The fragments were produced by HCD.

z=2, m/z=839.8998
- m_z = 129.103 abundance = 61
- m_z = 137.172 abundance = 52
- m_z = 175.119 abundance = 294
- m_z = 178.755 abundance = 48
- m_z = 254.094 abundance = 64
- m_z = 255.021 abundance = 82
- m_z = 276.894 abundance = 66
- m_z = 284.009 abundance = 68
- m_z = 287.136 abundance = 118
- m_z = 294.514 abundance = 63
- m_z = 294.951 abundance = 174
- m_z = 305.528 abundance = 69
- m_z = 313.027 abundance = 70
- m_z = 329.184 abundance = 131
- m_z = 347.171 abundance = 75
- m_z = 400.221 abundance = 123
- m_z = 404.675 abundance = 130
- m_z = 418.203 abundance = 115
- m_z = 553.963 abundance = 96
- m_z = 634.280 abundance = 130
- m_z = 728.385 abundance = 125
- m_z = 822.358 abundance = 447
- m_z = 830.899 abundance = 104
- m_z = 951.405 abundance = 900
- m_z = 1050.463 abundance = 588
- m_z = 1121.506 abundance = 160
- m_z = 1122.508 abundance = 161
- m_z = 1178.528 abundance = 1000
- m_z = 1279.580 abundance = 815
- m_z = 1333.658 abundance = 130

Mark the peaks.
| m/z | ion |
|---|---|
| 175.119 | y1+ |
| 347.171 | y3+ |
| 418.203 | y4+ |
| 634.280 | y6+ |
| 822.358 | y8+ |
| 951.405 | y9+ |
| 1050.463 | y10+ |
| 1121.506 | y11+ |
| 1178.528 | y12+ |
| 1279.580 | y13+ |
| 329.184 | b3+ |
| 400.221 | b4+ |
| 728.385 | b8+ |
| 830.899 | p-H2O++ |
| 287.136 | TNA internal |
| 1122.508 | y11+ iso1 |

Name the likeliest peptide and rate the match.
  LTNATGAVESTSQ(+0.98)AGDR - 0.99